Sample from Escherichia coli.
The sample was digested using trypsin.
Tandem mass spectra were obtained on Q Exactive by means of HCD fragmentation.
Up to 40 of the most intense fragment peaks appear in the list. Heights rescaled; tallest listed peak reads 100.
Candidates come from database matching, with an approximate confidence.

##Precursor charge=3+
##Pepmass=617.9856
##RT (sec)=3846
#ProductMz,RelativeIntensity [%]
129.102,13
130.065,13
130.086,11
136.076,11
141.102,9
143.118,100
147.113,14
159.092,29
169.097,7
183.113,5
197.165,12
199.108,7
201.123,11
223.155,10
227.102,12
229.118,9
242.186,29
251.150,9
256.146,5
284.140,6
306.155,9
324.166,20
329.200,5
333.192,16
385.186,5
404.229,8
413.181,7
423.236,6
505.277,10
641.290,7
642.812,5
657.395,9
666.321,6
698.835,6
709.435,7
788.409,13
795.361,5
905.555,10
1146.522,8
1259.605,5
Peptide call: [Carbamidomethyl]-LVSVHINDEPWTAWK
ID confidence: more likely than not
Fragment annotation: {"y(1)+": 147.113, "y(2)+": 333.192, "y(3)+": 404.229, "y(4)+": 505.277, "y(6)+": 788.409, "y(9)+": 1146.522, "y(10)+": 1259.605, "y(11)++": 698.835, "y(1)-H2O+": 129.102, "y(1)-NH3+": 130.086, "a(1)+": 143.118, "a(2)+": 242.186, "internal-EP-CO": 199.108, "internal-HI-CO": 223.155, "internal-EP": 227.102, "internal-HI": 251.150, "internal-PW-CO": 256.146, "internal-PW": 284.140, "internal-SVH-H2O": 306.155, "internal-SVH": 324.166, "internal-PWT": 385.186, "internal-EPW": 413.181, "internal-VSVH": 423.236, "immonium W": 159.092}